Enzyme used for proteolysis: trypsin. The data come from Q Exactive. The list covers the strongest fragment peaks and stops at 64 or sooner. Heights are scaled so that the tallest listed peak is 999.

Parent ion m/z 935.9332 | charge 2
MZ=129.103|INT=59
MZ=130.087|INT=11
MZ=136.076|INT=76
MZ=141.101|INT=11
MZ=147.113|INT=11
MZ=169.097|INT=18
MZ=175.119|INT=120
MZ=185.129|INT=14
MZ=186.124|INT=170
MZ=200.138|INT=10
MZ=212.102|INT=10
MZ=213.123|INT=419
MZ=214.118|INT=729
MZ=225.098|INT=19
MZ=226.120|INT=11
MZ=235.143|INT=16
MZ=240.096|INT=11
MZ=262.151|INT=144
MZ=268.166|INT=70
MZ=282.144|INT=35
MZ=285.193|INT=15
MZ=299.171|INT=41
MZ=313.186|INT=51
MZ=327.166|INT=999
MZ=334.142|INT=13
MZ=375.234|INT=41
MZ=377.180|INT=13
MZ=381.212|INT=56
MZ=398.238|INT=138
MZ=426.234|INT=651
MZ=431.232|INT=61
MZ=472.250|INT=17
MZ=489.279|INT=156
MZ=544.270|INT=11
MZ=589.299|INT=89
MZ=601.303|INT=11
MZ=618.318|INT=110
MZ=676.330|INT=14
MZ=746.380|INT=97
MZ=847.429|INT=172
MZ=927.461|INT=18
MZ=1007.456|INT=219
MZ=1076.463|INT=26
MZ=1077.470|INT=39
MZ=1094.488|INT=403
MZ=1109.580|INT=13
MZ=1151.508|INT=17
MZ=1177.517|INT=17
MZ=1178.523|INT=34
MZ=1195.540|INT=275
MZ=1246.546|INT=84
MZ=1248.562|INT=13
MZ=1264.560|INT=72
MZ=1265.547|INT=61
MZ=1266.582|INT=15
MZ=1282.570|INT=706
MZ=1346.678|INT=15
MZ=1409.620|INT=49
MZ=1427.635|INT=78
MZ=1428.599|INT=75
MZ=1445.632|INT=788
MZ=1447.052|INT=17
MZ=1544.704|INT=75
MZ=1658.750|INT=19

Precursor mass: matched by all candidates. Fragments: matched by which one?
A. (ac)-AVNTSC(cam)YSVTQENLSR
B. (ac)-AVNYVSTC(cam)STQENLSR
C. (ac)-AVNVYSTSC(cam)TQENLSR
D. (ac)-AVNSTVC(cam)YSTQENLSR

Option C.

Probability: 0.99
Assigned peaks: [(136.08, "immonium Y"), (175.12, "y1+"), (185.13, "a2+"), (186.12, "int(VN-CO)"), (213.12, "b2+"), (214.12, "int(VN)"), (262.15, "y2+"), (299.17, "a3+"), (313.19, "int(VNV)"), (327.17, "b3+"), (375.23, "y3+"), (377.18, "int(NVY)"), (398.24, "a4+"), (426.23, "b4+"), (472.25, "y4-NH3+"), (489.28, "y4+"), (589.30, "b5+"), (618.32, "y5+"), (676.33, "b6+"), (746.38, "y6+"), (847.43, "y7+"), (1007.46, "y8+"), (1077.47, "y9-NH3+"), (1094.49, "y9+"), (1177.52, "y10-H2O+"), (1195.54, "y10+"), (1264.56, "y11-H2O+"), (1265.55, "y11-NH3+"), (1282.57, "y11+"), (1427.64, "y12-H2O+"), (1428.60, "y12-NH3+"), (1445.63, "y12+"), (1544.70, "y13+"), (1658.75, "y14+")]